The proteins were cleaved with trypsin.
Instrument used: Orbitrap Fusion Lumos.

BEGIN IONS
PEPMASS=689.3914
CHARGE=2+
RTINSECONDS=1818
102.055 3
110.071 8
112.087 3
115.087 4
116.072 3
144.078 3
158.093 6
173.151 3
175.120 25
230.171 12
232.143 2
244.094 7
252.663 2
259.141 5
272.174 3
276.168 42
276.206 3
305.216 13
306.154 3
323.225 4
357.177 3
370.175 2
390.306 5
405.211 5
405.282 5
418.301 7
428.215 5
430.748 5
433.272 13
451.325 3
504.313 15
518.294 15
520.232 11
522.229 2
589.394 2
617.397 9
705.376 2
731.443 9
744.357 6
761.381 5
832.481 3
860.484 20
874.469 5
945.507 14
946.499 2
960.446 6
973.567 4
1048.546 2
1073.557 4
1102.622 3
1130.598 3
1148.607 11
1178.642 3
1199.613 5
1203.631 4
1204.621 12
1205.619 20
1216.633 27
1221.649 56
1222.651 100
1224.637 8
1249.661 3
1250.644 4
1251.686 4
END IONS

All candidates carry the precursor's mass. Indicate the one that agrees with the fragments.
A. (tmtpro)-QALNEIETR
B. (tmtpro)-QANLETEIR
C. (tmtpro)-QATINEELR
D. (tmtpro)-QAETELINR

(tmtpro)-QALNEIETR, choice A.

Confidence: 99%
Ion assignments:
- y2, 276.17
- y1, 175.12
- b5, 860.48
- y4, 518.29
- b2, 504.31
- y8, 945.51
- b1, 433.27
- intact tag, 305.22
- b4, 731.44
- b3, 617.40
- y1-NH3, 158.09
- y6-NH3, 744.36
- y2-NH3, 259.14
- a1, 405.28
- int(ALNE), 428.22
- y6, 761.38
- y3, 405.21
- y7, 874.47
- b6, 973.57
- imm E, 102.06
- b7, 1102.62
- imm R-NH3, 112.09
- int(LNE), 357.18